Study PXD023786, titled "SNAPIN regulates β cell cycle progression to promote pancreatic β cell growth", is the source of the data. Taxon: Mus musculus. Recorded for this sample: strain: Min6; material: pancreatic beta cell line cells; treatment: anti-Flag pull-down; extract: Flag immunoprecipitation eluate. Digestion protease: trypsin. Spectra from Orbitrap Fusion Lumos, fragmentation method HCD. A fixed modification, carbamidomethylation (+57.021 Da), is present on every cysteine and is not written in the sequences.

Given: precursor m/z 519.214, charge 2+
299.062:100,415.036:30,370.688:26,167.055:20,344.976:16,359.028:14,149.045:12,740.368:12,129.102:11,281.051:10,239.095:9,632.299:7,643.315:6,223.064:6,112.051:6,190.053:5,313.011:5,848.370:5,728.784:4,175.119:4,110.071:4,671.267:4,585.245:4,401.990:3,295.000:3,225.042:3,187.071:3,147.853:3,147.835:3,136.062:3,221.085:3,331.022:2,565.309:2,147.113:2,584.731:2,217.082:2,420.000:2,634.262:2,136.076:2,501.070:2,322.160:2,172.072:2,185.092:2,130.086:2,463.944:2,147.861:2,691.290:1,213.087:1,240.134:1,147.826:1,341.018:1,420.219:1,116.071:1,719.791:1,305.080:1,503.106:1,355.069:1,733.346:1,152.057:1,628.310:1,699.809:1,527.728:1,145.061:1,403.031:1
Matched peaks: {"y1+ +R": 175.119, "y4+ +SAS": 420.219, "y6+ +PD": 632.299, "y7+ +T": 733.346, "y8+ +D": 848.370, "b1+ +[Acetyl]-M[Oxidation]": 190.053, "b2+ +D": 305.080}
Sequence: [Acetyl]-M[Oxidation]DTPDSASR (highly likely)
Mods: acetylation on the N-terminus and oxidation on M1
Calculated mass: 1036.4131 Da
Intensity explained: 7%
Bonds covered: 5 of 8
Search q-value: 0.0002
Protein match: KxDL motif-containing protein 1 (Kxd1, Q80XH1)
Residues: 1-9
Taxon: Mus musculus
Observed mass: 1036.413 Da
Stretches of unproven order: P4-D5, S6-S8